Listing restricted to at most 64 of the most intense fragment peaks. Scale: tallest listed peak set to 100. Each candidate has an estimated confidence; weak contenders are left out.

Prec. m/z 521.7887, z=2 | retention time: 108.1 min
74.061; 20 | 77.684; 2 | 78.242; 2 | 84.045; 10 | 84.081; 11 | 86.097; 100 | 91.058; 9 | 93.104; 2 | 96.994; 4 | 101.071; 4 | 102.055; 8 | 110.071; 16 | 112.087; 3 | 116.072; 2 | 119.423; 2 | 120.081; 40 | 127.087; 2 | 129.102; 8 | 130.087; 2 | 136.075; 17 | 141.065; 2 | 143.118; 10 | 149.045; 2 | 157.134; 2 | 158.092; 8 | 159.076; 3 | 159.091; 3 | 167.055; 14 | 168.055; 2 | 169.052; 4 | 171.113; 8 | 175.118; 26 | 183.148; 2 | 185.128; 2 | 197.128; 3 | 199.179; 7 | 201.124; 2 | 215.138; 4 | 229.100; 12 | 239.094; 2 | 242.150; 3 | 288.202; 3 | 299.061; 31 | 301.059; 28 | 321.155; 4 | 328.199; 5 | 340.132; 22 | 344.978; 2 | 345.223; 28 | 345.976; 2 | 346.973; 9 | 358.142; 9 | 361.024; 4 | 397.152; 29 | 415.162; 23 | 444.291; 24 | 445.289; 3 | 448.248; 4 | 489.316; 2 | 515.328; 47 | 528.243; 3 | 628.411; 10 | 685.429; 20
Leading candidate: C[+39.9949]LTGLAVGLR [70%]
Precursor neutral mass: 1041.563 Da
Peak labels: T immonium (74.061), L/I immonium (86.097), R-NH3 immonium (112.087), int. TG-H2O (141.065), int. GL-CO (143.118), int. LA-CO (157.134), y1-NH3 (158.092), int. TG (159.076), int. GL (171.113), y1 (175.118), int. LA (185.128), int. LT-H2O (197.128), int. LT (215.138), a2 (229.100), int. GLA (242.150), y2 (288.202), y3-NH3 (328.199), b3-H2O (340.132), y3 (345.223), b3 (358.142), b4-H2O (397.152), b4 (415.162), y4 (444.291), y5 (515.328), b5 (528.243), y6 (628.411), y7 (685.429)

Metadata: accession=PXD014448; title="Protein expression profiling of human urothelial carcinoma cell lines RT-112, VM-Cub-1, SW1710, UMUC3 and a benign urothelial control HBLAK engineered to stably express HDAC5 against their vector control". The sample comes from Homo sapiens. Enzyme: trypsin. Instrument: Q Exactive (fragmentation by HCD).